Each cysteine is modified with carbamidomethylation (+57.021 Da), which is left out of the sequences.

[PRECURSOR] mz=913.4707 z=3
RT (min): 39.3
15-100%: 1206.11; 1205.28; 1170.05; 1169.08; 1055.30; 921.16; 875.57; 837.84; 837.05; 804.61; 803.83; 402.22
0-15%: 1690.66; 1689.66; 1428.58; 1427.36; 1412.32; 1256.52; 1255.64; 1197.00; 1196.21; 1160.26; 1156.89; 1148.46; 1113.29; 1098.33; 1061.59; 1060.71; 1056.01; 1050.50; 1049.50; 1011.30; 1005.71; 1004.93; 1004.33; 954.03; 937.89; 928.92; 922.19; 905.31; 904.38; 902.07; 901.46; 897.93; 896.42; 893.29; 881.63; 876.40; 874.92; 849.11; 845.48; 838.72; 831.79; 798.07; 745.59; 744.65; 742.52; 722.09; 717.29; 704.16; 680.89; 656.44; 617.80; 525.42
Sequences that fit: {"DLTPSDTAQLNRDYVKGFVTDIGGR": "firm, 99%"}
Modifications: none
Monoisotopic mass: 2737.3671 Da
Precursor error: +8.4 ppm
Matched intensity: 59%
Bonds covered: 14 of 24
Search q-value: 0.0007
Observed mass: 2737.390 Da
Residues whose order the peaks leave open: A8-L10, N11-D13, Y14-V15, V19-D21, I22-R25
Fragment ions:
402.22  y4
525.42  y10(2+)
656.44  y12(2+)
717.29  y7
803.83  y22(3+)
831.79  y23-H2O(3+) or y23-NH3(3+)
837.84  y23(3+)
845.48  b15(2+)
849.11  y15(2+)
875.57  y24(3+)
904.38  y9-NH3
921.16  y9
922.19  y9 iso1
937.89  b17(2+)
1004.93  y18(2+)
1049.50  y10
1055.30  y19(2+)
1113.29  y20(2+)
1156.89  y21(2+)
1169.08  b21(2+)
1205.28  y22(2+)
1255.64  y23(2+)
1689.66  b15
1690.66  b15 iso1

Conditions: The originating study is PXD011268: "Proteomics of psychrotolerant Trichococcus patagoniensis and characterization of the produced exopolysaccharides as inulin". Organism(s): Trichococcus patagoniensis. Sample conditions: strain: DSM 18806T; material: cells; treatment: growth at 0 °C; extract: French press lysate, in-gel tryptic digest; fraction: gel slice b. Cleavage enzyme: trypsin. The mass spectrometer used was LTQ Orbitrap, with CID as the fragmentation method. Fragment masses are of low resolution, good to about 0.5 m/z.